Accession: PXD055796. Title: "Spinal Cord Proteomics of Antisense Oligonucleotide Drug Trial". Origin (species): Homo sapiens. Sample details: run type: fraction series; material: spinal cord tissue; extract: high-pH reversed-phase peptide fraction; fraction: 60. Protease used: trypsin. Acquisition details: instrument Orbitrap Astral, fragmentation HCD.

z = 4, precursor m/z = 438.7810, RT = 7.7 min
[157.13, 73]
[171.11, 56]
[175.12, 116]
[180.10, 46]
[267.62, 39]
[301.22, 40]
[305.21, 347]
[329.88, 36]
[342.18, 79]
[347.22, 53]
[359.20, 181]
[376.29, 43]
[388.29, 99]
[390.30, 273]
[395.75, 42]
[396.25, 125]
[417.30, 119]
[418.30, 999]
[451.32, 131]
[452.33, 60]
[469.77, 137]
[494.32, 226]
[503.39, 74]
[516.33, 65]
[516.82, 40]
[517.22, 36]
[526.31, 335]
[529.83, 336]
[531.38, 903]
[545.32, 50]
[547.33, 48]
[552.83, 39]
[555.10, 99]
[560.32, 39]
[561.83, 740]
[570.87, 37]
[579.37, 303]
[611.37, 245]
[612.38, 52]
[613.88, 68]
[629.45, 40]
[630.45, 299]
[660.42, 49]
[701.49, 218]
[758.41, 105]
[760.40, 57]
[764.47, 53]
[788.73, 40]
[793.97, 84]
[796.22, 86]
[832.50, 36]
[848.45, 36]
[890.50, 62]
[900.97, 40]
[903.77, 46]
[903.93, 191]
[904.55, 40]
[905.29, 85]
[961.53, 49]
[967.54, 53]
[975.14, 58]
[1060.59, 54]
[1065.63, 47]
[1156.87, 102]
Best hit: [TMTpro]-LIVALM[Oxidation]K[TMTpro]PSR - 99%
Modifications: a TMTpro tag on the N-terminus, oxidation on M6 and a TMTpro tag on K7
Calculated monoisotopic mass: 1751.0988 Da
Precursor error: -2.2 ppm
Intensity explained: 70%
Bond coverage: 8 of 9
Taxon: Homo sapiens
Residues the ladder does not order: P8-S9
Fragment matches:
[157.13, 73] ?
[171.11, 56] int. VA
[175.12, 116] y1
[180.10, 46] y3^2+
[267.62, 39] ?
[301.22, 40] ?
[305.21, 347] whole tag
[329.88, 36] ?
[342.18, 79] y3-NH3
[347.22, 53] ?
[359.20, 181] y3
[376.29, 43] ?
[388.29, 99] ?
[390.30, 273] a1
[395.75, 42] ?
[396.25, 125] y4^2+
[417.30, 119] ?
[418.30, 999] b1
[451.32, 131] ?
[452.33, 60] ?
[469.77, 137] y5^2+
[494.32, 226] y6-CH4SO^2+
[503.39, 74] a2
[516.33, 65] ?
[516.82, 40] ?
[517.22, 36] ?
[526.31, 335] y6^2+
[529.83, 336] y7-CH4SO^2+
[531.38, 903] b2
[545.32, 50] ?
[547.33, 48] ?
[552.83, 39] y7-H2O^2+
[555.10, 99] ?
[560.32, 39] ?
[561.83, 740] y7^2+
[570.87, 37] ?
[579.37, 303] y8-CH4SO^2+
[611.37, 245] y8^2+
[612.38, 52] ?
[613.88, 68] ?
[629.45, 40] ?
[630.45, 299] b3
[660.42, 49] ?
[701.49, 218] b4
[758.41, 105] ?
[760.40, 57] ?
[764.47, 53] int. ALM[Oxidation]K[TMTpro]
[788.73, 40] ?
[793.97, 84] ?
[796.22, 86] ?
[832.50, 36] ?
[848.45, 36] ?
[890.50, 62] ?
[900.97, 40] ?
[903.77, 46] ?
[903.93, 191] ?
[904.55, 40] ?
[905.29, 85] ?
[961.53, 49] ?
[967.54, 53] ?
[975.14, 58] ?
[1060.59, 54] ?
[1065.63, 47] ?
[1156.87, 102] ?